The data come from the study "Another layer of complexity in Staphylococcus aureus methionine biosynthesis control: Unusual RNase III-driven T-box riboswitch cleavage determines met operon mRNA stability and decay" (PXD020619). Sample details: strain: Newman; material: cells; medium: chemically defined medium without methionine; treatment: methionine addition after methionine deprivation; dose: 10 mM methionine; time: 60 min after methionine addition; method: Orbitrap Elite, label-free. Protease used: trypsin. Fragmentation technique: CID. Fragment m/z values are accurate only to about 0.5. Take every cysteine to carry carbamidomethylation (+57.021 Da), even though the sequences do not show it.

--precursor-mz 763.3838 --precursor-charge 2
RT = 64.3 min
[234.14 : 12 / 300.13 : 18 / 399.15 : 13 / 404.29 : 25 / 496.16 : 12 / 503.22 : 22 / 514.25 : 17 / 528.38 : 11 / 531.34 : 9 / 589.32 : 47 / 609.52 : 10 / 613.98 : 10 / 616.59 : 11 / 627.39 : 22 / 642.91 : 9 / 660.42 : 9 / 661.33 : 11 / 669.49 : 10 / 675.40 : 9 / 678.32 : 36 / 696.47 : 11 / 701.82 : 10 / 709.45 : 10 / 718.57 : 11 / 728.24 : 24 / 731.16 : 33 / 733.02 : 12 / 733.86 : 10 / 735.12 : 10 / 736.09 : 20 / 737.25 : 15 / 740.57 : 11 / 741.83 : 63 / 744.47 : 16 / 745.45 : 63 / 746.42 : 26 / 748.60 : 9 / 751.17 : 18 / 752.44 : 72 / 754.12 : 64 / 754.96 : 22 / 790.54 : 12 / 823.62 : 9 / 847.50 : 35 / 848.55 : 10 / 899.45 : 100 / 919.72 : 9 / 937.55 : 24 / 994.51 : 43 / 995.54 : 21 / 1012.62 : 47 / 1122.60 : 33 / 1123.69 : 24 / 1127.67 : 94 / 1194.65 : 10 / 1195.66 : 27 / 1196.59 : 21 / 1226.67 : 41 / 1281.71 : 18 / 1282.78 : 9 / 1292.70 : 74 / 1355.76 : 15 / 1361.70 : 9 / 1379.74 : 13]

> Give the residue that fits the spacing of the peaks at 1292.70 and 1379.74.
The peaks are 87.04 apart, matching serine (S) with residue mass 87.03.

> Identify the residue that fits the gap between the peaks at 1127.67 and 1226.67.
A gap of 99.00 fits valine (V), residue mass 99.07.

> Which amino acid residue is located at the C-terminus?
K = lysine.

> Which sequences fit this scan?
#1 VAEVDIM[Oxidation]YGQGISK (prob. 99%)

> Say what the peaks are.
899.45,y8
1127.67,y10
1292.70,b12
752.44,y7
754.12,precursor-H2O++
589.32,y6
1012.62,y9
994.51,b9
1226.67,y11
678.32,y12++
1122.60,b10
404.29,y4
1123.69,b10 iso1
937.55,b8
627.39,b6
300.13,b3
514.25,b5
1355.76,y12
1379.74,b13
399.15,b4
234.14,y2
613.98,y11++
1361.70,b13-H2O

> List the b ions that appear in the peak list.
b3, b4, b5, b6, b8, b9, b10, b12 and b13.

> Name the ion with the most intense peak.
m/z 899.45 is labelled y8, which refers to the last 8 residues (MYGQGISK), charge 1+.

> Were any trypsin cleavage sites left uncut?
No.